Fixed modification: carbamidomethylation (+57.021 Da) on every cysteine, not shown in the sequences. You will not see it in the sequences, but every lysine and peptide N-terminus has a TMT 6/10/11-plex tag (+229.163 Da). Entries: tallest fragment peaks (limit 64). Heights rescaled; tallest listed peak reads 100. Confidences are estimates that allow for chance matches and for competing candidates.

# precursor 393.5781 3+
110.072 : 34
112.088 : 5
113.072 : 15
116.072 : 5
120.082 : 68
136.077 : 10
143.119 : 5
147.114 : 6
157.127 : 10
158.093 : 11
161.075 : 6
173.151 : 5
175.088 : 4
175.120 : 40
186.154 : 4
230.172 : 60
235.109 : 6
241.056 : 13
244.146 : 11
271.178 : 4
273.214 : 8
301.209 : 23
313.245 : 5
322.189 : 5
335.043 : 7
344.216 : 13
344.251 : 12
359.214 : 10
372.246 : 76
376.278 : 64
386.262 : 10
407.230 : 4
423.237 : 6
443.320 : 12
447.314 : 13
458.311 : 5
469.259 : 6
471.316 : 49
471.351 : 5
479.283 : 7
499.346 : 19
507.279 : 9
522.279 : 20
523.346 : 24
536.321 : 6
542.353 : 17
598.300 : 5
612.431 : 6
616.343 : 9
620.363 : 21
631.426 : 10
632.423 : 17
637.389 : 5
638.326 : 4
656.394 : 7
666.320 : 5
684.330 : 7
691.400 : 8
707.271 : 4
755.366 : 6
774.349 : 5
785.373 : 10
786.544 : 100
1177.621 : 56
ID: AAVANFK - fairly confident, 90%
Bonds covered: 6 of 6 | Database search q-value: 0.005 | Protein: Glyceraldehyde-3-phosphate dehydrogenase (gapA, Q0K700) | Taxon: Cupriavidus necator | Stretches of unproven order: none
Identified fragments: y1 (376.28) | y2 (523.35) | y3 (637.39) | b1 (301.21) | b2 (372.25) | b3 (471.32) | b4 (542.35) | b5 (656.39) | y3-NH3 (620.36) | y4-NH3 (691.40) | a1 (273.21) | a2 (344.25) | a3 (443.32) | F immonium (120.08) | intact tag (230.17)

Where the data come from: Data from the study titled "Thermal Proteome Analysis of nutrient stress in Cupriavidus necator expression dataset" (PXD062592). The sample is from Cupriavidus necator H16. Cleavage enzyme: trypsin. Which instrument? Q Exactive. Peaks come from MaxQuant's processed lists, in which most multiply charged fragments are given as 1+.